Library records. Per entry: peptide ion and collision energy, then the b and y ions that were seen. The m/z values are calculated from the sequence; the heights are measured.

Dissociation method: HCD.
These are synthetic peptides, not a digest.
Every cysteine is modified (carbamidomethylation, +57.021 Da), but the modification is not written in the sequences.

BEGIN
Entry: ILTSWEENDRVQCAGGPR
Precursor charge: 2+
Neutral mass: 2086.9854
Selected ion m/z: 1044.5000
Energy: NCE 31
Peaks
(175.119 337) y1
(227.175 282) b2
(272.172 138) y2
(386.215 173) y4
(457.252 162) y5
(500.759 999) y9++
(615.294 373) y11++
(617.282 175) y6
(679.815 534) y12++
(745.341 164) y7
(837.376 176) y14++
(844.409 310) y8
(880.892 120) y15++
(931.416 82) y16++
(1000.510 468) y9
(1088.490 101) b9
END

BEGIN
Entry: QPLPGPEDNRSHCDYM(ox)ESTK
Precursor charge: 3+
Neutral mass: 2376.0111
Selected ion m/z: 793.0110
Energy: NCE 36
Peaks
(147.113 892) y1
(226.119 673) b2
(248.160 817) y2
(335.193 782) y3
(339.203 999) b3
(637.245 257) y10++
(772.317 953) y12++
(774.334 910) y6
(942.878 478) y15++
(971.389 673) y16++
(1019.915 662) y17++
END

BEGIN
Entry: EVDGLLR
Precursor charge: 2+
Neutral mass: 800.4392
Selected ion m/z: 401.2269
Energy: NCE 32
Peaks
(175.119 295) y1
(229.118 26) b2
(288.203 433) y2
(401.287 182) y3
(458.309 696) y4
(573.336 999) y5
(672.404 36) y6
END

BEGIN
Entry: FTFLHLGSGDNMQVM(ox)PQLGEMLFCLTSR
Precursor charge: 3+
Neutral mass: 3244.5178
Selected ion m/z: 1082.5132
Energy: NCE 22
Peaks
(175.119 62) y1
(262.151 63) y2
(363.199 136) y3
(476.283 80) y4
(509.276 35) b4
(636.313 224) y5
(724.835 174) b13++
(759.419 41) b6
(774.369 307) b14++
(776.387 999) y13++
(783.382 255) y6
(847.887 498) b15++
(849.904 312) y14++
(896.466 131) y7
(899.438 85) y15++
(960.443 175) b17++
(963.468 53) y16++
(1016.985 310) b18++
(1027.506 166) y8
(1075.521 56) b10
(1110.017 118) b20++
(1156.549 131) y9
(1175.537 105) b21++
(1189.564 71) b11
(1213.570 513) y10
(1215.550 138) y21++
(1232.079 72) b22++
(1320.604 131) b12
(1326.654 162) y11
(1448.663 107) b13
(1547.731 180) b14
(1549.732 69) y27++
(1551.766 512) y13
(1694.766 291) b15
(1698.801 133) y14
END

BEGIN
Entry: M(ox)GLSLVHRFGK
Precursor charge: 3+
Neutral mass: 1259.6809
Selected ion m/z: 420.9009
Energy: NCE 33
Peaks
(147.113 311) y1
(204.134 105) y2
(205.064 127) b2
(318.148 71) b3
(322.685 430) y5++
(351.203 122) y3
(372.219 419) y6++
(405.180 39) b4
(428.761 204) y7++
(472.277 999) y8++
(507.304 250) y4
(528.819 124) y9++
(557.330 375) y10++
(644.363 767) y5
(743.431 326) y6
(856.515 44) y7
(943.547 42) y8
END

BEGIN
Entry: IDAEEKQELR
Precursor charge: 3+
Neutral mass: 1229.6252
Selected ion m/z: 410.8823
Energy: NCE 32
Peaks
(175.119 355) y1
(229.118 241) b2
(273.156 4) y4++
(288.203 721) y2
(300.155 25) b3
(337.203 196) y5++
(401.725 203) y6++
(417.246 388) y3
(429.198 6) b4
(466.246 148) y7++
(501.764 643) y8++
(528.764 4) b9++
(545.304 999) y4
(559.278 997) y9++
(673.399 677) y5
(802.442 610) y6
(931.484 254) y7
(943.437 14) b8
(1002.521 7) y8
END

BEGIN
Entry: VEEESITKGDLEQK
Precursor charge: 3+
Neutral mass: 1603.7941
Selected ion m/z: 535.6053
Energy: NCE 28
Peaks
(147.113 38) y1
(229.118 290) b2
(259.153 2) y4++
(275.171 60) y2
(358.161 26) b3
(404.214 13) y3
(409.224 13) y7++
(459.748 45) y8++
(487.203 7) b4
(516.290 23) y9++
(517.298 54) y4
(544.759 5) b10++
(559.806 123) y10++
(574.235 2) b5
(624.328 149) y11++
(632.325 14) y5
(688.849 999) y12++
(689.346 710) y6
(753.370 777) y13++
(817.441 36) y7
(918.489 70) y8
(973.484 10) b9
(1031.573 11) y9
(1088.511 2) b10
(1118.605 21) y10
(1247.648 4) y11
END

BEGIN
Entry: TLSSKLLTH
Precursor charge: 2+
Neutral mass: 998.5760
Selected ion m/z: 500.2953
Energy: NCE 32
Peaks
(156.077 805) y1
(215.139 540) b2
(242.150 6) y4++
(257.124 336) y2
(302.171 73) b3
(306.197 41) y5++
(349.713 56) y6++
(370.208 217) y3
(389.203 16) b4
(393.229 593) y7++
(422.761 2) b8++
(449.771 269) y8++
(483.293 217) y4
(517.298 69) b5
(611.388 111) y5
(630.382 253) b6
(698.420 180) y6
(743.466 61) b7
(785.452 999) y7
(844.514 48) b8
(898.536 31) y8
END

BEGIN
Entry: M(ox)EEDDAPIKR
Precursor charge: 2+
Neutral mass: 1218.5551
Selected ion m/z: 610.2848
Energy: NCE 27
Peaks
(175.119 326) y1
(277.085 658) b2
(303.214 111) y2
(350.211 26) y6++
(406.128 430) b3
(407.725 32) y7++
(416.298 43) y3
(472.246 289) y8++
(513.351 707) y4
(521.155 250) b4
(536.767 107) y9++
(584.388 937) y5
(636.182 417) b5
(699.415 490) y6
(707.219 151) b6
(804.272 19) b7
(814.442 754) y7
(917.356 30) b8
(943.484 999) y8
(1045.451 25) b9
(1072.527 177) y9
END

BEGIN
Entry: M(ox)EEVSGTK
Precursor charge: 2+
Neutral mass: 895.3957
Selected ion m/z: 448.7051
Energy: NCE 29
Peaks
(147.113 360) y1
(248.160 82) y2
(277.085 256) b2
(305.182 341) y3
(392.214 743) y4
(406.128 243) b3
(491.282 653) y5
(620.325 999) y6
(749.368 481) y7
END

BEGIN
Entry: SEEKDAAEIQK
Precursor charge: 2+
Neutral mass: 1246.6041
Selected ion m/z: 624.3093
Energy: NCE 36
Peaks
(147.113 540) y1
(217.082 999) b2
(275.171 546) y2
(346.124 143) b3
(388.255 345) y3
(430.685 47) b8++
(451.751 173) y8++
(474.219 55) b4
(516.272 116) y9++
(517.298 161) y4
(588.335 230) y5
(589.246 308) b5
(659.372 358) y6
(731.321 232) b7
(774.399 919) y7
(860.363 671) b8
(902.494 427) y8
(973.447 209) b9
(1031.537 337) y9
END

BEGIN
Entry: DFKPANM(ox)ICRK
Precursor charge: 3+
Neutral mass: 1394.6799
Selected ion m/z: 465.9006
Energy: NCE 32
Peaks
(147.113 38) y1
(232.126 11) y3++
(263.103 38) b2
(288.668 14) y4++
(303.214 32) y2
(337.169 14) b6++
(362.186 25) y5++
(391.198 10) b3
(410.687 26) b7++
(419.207 67) y6++
(454.726 75) y7++
(463.245 304) y3
(488.250 6) b4
(503.252 999) y8++
(559.287 61) b5
(567.300 218) y9++
(576.329 142) y4
(625.294 6) b10++
(640.834 11) y10++
(673.330 52) b6
(723.364 27) y5
(820.366 19) b7
(837.407 49) y6
(908.444 46) y7
(1005.497 24) y8
END

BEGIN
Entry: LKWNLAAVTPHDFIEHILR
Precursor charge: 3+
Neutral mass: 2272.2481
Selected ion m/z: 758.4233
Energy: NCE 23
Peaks
(175.119 54) y1
(242.186 316) b2
(428.266 101) b3
(638.844 182) y10++
(655.393 66) b5
(673.864 43) b12++
(689.367 186) y11++
(738.902 104) y12++
(747.399 109) b13++
(774.420 149) y13++
(809.939 578) y14++
(866.481 168) y15++
(896.535 46) b8
(923.502 310) y16++
(927.541 43) y7
(1016.542 999) y17++
END